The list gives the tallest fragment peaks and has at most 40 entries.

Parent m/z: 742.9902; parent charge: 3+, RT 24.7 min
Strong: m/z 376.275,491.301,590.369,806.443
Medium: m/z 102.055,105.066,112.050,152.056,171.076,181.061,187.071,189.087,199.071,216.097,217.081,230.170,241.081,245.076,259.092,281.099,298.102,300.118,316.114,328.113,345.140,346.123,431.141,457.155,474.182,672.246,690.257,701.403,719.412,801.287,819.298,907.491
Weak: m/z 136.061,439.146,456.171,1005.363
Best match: SQEESEEGEEDATSEVDK(tmt) - 99%
Modifications: a TMT 6/10/11-plex tag on K18; Bond coverage: 12 of 17; From protein: Secretogranin-1 (CHGB, P05060); Residues: 259-276; Organism: Homo sapiens; Precursor neutral mass: 2225.949 Da; Order not shown by the fragments: S1-Q2, S5-E6, G8-E9, E10-A12
Matched peaks:
mz,ion
102.055,E immonium
171.076,int. TS-H2O
187.071,int. EG
189.087,int. TS
199.071,b2-NH3+
216.097,b2+
217.081,int. ES
230.170,whole tag
241.081,int. EE-H2O
245.076,int. ED
259.092,int. EE
298.102,int. EEG-H2O
316.114,int. EEG
328.113,b3-NH3+
345.140,b3+
346.123,int. EES
376.275,y1+
431.141,int. GEED
456.171,b4-H2O+
457.155,b4-NH3+
474.182,b4+
491.301,y2+
590.369,y3+
672.246,b6-H2O+
690.257,b6+
701.403,y4-H2O+
719.412,y4+
801.287,b7-H2O+
806.443,y5+
819.298,b7+
907.491,y6+
1005.363,b9+

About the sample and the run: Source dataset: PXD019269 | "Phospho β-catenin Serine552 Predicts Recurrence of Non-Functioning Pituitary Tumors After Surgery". In terms of species, the sample is from Homo sapiens. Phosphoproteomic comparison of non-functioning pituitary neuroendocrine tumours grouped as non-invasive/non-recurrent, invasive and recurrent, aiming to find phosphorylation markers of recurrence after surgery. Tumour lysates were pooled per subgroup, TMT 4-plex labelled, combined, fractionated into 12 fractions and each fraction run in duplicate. Sample conditions: material: pituitary tumour tissue; clinical group: non-functioning pituitary tumour; extract: TiO2 phosphopeptide enrichment; tmt channels: non-invasive/non-recurrent (126), invasive (127, 129), recurrent (130); fraction: bRPLC fraction 4. The digestion used trypsin. Spectra were recorded on LTQ Orbitrap using HCD fragmentation.